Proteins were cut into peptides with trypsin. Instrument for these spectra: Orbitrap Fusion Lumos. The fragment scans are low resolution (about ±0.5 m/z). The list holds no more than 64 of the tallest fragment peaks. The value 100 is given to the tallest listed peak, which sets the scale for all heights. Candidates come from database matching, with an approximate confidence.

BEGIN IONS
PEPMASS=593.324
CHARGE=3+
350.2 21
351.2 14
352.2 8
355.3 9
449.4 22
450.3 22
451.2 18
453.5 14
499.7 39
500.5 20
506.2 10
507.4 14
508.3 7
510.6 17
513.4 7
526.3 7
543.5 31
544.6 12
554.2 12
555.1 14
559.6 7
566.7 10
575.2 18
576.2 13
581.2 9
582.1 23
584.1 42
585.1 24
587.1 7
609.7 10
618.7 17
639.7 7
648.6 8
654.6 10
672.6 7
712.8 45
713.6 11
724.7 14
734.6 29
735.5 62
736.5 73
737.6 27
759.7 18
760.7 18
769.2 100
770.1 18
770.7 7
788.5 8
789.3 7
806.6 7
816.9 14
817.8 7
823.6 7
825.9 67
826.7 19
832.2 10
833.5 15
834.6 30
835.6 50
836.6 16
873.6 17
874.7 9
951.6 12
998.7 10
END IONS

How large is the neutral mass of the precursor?
Result 1776.950 Da; calc: (m/z − 1.00728) × 3.

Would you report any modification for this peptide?
No modifications to list.

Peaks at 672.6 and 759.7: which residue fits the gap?
The gap comes to 87.1. The residue that fits is serine (S), residue mass 87.0.

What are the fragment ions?
543.5: y5
672.6: y6
759.7: y7
873.6: y8
506.2: y9²⁺
648.6: y12²⁺
712.8: y14²⁺
769.2: y15²⁺
825.9: y16²⁺
355.3: b3
453.5: b9²⁺
510.6: b10²⁺
618.7: b12²⁺
639.7: y12-H2O²⁺
554.2: b11²⁺ or y10²⁺
654.6: b7-NH3 or y6-H2O
544.6: y5 13C
874.7: y8 13C

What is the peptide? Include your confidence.
KLIGATSPHNSEPGTIR (secure)

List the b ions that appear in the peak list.
b3, b9, b10 and b12.

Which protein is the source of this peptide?
Nucleoside diphosphate kinase (NDPK3-1, D8QXS8), residues 170 to 186; the same sequence is also encoded elsewhere (other genes: 1).